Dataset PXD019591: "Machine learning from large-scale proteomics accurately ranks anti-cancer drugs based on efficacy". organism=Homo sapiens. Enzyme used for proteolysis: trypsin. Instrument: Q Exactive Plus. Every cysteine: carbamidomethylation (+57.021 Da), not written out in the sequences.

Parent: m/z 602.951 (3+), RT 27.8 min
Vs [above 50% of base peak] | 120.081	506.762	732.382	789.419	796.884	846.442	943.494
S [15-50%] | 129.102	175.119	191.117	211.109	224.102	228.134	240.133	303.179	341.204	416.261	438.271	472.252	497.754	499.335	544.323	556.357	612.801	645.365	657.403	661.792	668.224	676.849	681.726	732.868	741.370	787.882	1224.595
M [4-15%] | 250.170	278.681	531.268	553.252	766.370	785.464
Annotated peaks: y1 (175.119), y2 (303.179), y3 (416.261), y4 (544.323), y5 (645.365), y7 (789.419), y8 (846.442), y9 (943.494), y9^2+ (472.252), y12^2+ (661.792), b2 (228.134), y10-H3PO4^2+ (506.762), y12-H3PO4 (1224.595), y12-H3PO4^2+ (612.801), y13-H3PO4^2+ (676.849), y14-H3PO4^2+ (741.370), b2-NH3 (211.109), b7-H3PO4 (766.370)
ID: VQEKPDS[Phospho]PGGSTQIQR
Assignment confidence: secure
Mods: phosphorylation on S7; Chemical formula: C71H120N23O30P; Calculated monoisotopic mass: 1805.8309 Da; Share of listed intensity explained: 52%; Cleavages seen: 10 of 15; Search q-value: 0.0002; Stretches of unproven order: V1-Q2, E3-K4, P5-S7, G10-S11